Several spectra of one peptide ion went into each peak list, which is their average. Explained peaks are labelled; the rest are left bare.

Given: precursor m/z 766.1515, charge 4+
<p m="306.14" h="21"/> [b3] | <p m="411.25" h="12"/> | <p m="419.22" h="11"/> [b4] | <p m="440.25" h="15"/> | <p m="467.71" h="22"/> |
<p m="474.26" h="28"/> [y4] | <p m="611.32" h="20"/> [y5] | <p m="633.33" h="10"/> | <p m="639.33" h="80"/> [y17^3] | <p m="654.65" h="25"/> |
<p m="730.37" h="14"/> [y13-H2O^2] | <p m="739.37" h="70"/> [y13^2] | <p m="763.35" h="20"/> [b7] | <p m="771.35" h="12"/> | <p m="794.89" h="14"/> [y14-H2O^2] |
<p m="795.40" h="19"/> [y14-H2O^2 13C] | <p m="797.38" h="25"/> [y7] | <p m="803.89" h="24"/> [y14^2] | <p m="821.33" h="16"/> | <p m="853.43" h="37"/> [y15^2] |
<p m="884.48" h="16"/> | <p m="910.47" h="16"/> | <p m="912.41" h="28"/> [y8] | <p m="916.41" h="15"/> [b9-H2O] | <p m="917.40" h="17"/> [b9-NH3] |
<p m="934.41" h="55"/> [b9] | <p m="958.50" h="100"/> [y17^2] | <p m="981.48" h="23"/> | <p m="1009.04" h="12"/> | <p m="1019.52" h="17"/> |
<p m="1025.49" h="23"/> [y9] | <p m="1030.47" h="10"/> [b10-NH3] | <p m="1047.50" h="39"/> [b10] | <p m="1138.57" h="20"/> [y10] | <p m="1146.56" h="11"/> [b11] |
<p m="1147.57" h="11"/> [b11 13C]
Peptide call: YAAISQENGLVPIVEPEILLDGEHGIER (0.99)
PTMs: none | Formula: C136H217N35O45 | Calculated mass: 3060.5768 Da | Explained intensity: 79% | Backbone bonds with an ion: 15 of 27 | Residues whose order the peaks leave open: Y1-A3, S5-E7, N8-G9, P12-I13, P16-I18, G22-E23, G25-R28

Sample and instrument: Species: Zea mays. The technique used to fragment the peptides was CID.